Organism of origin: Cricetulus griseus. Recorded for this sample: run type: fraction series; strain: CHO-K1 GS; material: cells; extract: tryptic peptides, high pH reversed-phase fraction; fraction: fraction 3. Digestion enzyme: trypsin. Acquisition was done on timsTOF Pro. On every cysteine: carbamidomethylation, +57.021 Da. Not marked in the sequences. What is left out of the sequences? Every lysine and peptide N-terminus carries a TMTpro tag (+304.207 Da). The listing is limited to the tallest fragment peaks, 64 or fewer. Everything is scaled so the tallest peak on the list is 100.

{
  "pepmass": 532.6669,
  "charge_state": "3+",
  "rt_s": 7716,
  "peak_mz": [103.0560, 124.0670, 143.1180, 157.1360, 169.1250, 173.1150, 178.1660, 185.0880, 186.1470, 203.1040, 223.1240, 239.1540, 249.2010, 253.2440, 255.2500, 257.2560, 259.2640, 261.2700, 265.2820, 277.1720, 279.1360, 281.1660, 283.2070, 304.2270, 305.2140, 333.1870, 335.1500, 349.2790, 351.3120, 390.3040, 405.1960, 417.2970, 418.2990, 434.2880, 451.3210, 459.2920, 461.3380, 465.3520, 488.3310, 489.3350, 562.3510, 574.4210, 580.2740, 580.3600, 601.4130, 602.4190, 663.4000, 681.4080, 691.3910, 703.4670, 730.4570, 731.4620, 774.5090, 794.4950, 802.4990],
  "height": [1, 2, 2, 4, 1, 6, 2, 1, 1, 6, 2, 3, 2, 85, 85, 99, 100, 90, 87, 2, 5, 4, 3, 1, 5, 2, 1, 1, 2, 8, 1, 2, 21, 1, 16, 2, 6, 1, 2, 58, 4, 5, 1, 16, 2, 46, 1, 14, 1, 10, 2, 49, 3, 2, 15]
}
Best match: LALEALTEK (confident)
Mods: only the fixed ones
Mass error: -0.1 ppm
Matched intensity: 31%
Cleavages seen: 8 of 8
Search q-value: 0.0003
Fragment assignments: {"b2": 489.3350, "b4": 731.4620, "b3": 602.4190, "b1": 418.2990, "y2": 580.3600, "y1": 451.3210, "b5": 802.4990, "y3": 681.4080, "a4": 703.4670, "a1": 390.3040, "a2": 461.3380, "a3": 574.4210, "whole tag": 305.2140, "y2-H2O": 562.3510, "a5": 774.5090, "y4": 794.4950, "y3-H2O": 663.4000}